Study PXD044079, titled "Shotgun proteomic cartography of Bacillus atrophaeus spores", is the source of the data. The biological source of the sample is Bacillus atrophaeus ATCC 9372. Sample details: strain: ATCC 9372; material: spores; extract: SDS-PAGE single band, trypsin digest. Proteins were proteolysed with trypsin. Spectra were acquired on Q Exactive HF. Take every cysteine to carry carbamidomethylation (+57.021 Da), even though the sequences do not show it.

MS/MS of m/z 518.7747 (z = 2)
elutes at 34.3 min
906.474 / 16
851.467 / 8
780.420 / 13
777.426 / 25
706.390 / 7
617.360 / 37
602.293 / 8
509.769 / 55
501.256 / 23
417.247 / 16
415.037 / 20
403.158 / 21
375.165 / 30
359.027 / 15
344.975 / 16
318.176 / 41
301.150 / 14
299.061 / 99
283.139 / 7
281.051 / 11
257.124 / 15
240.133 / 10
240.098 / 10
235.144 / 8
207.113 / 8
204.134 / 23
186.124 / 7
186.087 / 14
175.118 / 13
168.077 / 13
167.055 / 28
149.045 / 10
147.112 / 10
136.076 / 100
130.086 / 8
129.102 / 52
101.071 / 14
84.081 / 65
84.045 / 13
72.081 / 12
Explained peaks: 147.112 (y1 +K); 204.134 (y2 +G); 318.176 (y3 +N); 417.247 (y4 +V); 617.360 (y6 +VT); 780.420 (y7 +Y); 851.467 (y8 +A); 186.087 (b2 +QG); 257.124 (b3 +A); 129.102 (y1-H2O); 130.086 (y1-NH3); 186.124 (y2-H2O); 301.150 (y3-NH3); 168.077 (b2-H2O); 240.098 (b3-NH3); 403.158 (b4-NH3); 602.293 (b6-H2O); 101.071 (a1); 509.769 (precursor-H2O(2+)); 72.081 (imm. V); 84.045 (imm. Q-NH3); 84.081 (imm. K-NH3); 136.076 (imm. Y)
Call: QGAYVTVNGK
Reliability: 99%
Monoisotopic mass: 1035.5349 Da; Error: -0.1 ppm; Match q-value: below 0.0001; From protein: 8-amino-7-ketopelargonate synthase (BATR1942_06300, A0ABM5LWI7); Location: 30-39; Species: Bacillus atrophaeus; Order not fixed by the main ion series: Q1-G2, V5-T6